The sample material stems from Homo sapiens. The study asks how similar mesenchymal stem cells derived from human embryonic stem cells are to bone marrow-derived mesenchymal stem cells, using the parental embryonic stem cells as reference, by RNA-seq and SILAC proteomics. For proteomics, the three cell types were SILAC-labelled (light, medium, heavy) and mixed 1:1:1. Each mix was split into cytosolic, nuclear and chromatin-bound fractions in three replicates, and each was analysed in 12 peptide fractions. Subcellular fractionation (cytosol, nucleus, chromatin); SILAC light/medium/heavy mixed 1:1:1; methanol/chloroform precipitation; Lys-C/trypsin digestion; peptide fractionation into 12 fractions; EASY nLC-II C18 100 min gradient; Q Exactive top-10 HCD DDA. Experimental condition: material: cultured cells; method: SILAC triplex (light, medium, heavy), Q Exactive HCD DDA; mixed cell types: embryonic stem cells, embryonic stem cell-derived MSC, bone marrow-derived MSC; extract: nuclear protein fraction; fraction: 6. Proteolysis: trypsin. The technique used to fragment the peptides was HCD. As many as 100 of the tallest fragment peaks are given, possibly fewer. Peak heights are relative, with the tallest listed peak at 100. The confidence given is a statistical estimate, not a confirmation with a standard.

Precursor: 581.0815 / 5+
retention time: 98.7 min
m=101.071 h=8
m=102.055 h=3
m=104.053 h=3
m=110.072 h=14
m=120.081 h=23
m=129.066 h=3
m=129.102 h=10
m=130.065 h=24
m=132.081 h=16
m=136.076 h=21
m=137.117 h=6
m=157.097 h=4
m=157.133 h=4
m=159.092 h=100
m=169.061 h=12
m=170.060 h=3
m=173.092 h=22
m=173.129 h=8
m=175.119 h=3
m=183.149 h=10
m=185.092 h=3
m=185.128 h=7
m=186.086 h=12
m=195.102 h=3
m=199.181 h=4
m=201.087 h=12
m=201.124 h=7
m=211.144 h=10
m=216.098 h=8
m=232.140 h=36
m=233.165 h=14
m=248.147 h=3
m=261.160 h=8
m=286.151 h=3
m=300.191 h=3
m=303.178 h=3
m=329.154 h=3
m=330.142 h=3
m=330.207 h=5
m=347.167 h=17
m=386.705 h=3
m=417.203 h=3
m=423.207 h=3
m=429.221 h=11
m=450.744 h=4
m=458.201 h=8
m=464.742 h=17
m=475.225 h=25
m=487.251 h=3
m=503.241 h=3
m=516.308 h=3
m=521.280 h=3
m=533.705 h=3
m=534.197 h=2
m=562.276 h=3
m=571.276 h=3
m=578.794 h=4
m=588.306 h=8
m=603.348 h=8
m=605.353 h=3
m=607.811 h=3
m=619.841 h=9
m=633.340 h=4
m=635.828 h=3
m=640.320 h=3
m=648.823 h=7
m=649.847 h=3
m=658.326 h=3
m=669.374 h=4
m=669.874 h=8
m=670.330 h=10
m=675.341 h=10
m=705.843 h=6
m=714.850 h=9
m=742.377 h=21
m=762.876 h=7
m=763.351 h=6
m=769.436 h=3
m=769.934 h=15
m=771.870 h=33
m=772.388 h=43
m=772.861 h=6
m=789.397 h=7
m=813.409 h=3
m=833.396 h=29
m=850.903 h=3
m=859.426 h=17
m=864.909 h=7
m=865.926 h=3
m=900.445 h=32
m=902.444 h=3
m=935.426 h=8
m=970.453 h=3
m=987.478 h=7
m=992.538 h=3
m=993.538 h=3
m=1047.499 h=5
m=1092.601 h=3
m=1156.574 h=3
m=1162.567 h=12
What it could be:
- ERHPISHAIDGTNNWWQSPSIQN[Deamidated]GR (almost certain, 99%)
Modifications: deamidation on N23
Calculated mass: 2900.3703 Da
Error: +0.3 ppm
Bond coverage: 19 of 24
Protein: Laminin subunit alpha-1 (LAMA1, P25391)
Organism: Homo sapiens
Observed mass: 2900.371 Da
Peak labels: imm(Q) 101.071 | a1 102.055 | imm(H) 110.072 | int(SP-CO) 157.097 | int(AI-CO) 157.133 | imm(W) 159.092 | int(IS-CO) 173.129 | y1 175.119 | int(PI-CO) 183.149 | int(SP) 185.092 | int(AI) 185.128 | int(IS) 201.124 | int(PI) 211.144 | int(TN) 216.098 | y2 232.140 | b2 286.151 | y3-H2O 329.154 | y3-NH3 330.142 | y3 347.167 | y7(2+) 386.705 | b3 423.207 | b7(2+) 429.221 | y4-NH3 458.201 | b8(2+) 464.742 | y4 475.225 | b4-NH3 503.241 | b9(2+) 521.280 | y5-NH3 571.276 | b10(2+) 578.794 | y5 588.306 | a5 605.353 | b5 633.340 | b12-H2O(2+) 648.823 | y6 675.341 | b13-H2O(2+) 705.843 | b13(2+) 714.850 | b14-H2O(2+) 762.876 | b14-NH3(2+) 763.351 | b14(2+) 771.870 | y7 772.388 | y8 859.426 | b15(2+) 864.909 | y9-NH3 970.453 | y9 987.478 | b10 1156.574